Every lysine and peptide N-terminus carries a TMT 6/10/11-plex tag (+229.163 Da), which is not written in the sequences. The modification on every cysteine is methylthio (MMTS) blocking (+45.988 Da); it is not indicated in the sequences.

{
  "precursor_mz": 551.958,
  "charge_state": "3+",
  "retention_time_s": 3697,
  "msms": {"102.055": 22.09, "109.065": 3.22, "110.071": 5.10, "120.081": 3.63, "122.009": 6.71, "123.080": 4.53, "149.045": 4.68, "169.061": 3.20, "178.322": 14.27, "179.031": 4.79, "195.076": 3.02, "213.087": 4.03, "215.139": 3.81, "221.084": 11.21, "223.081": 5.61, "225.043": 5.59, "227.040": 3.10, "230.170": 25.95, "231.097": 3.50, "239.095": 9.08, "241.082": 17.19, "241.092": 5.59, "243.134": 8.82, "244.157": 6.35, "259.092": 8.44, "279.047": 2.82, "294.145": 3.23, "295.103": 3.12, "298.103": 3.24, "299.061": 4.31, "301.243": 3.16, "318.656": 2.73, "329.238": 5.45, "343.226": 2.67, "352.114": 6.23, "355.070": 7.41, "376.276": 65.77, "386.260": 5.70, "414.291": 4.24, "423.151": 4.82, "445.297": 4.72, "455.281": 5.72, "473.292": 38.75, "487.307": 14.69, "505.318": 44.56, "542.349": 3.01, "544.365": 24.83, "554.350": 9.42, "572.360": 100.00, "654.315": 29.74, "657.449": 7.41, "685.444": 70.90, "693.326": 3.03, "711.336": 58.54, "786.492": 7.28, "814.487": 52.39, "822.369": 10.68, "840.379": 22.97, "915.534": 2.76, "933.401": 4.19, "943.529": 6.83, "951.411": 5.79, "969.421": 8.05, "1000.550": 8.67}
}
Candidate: VGSVLQ[Deamidated]EGCEK (confidence 0.99)
Molecular formula: C64[13C]8H122N14[15N]2O23S2
Calculated monoisotopic mass: 1652.8519 Da
Share of listed intensity explained: 83%
Backbone bonds with an ion: 10 of 10
Protein match: Succinate dehydrogenase [ubiquinone] flavoprotein subunit, mitochondrial (Sdha, Q8K2B3)
Taxon: Mus musculus
Precursor neutral mass: 1652.852 Da
Annotated peaks:
572.360: b_4+
685.444: b_5+
376.276: y_1+
711.336: y_4+
814.487: b_6+
505.318: y_2+
473.292: b_3+
654.315: y_3+
230.170: tag ion
544.365: a_4+
840.379: y_5+
102.055: imm E
241.082: int(Q[Deamidated]E-H2O)
487.307: y_2-H2O+
822.369: y_5-H2O+
554.350: b_4-H2O+
243.134: int(LQ[Deamidated])
1000.550: b_8+
259.092: int(Q[Deamidated]E)
969.421: y_6+
657.449: a_5+
786.492: a_6+
943.529: b_7+
244.157: y_2-H2O++
951.411: y_6-H2O+
455.281: b_3-H2O+
386.260: b_2+
329.238: b_1+
445.297: a_3+
215.139: int(LQ[Deamidated]-CO)
231.097: int(Q[Deamidated]E-CO)
301.243: a_1+
693.326: y_4-H2O+
279.047: int(CE)
915.534: a_7+
318.656: y_3-H2O++

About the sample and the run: Derived from Mus musculus. Sample conditions: strain: C57BL/6J; material: quadriceps muscle; extract: TiO2 phosphopeptide enrichment (acetyl-lysine flow-through); sex: male; mixed groups: young, aged, aged + Corylin, pooled reference. Digestion enzyme: trypsin. Spectra from Orbitrap Fusion Lumos.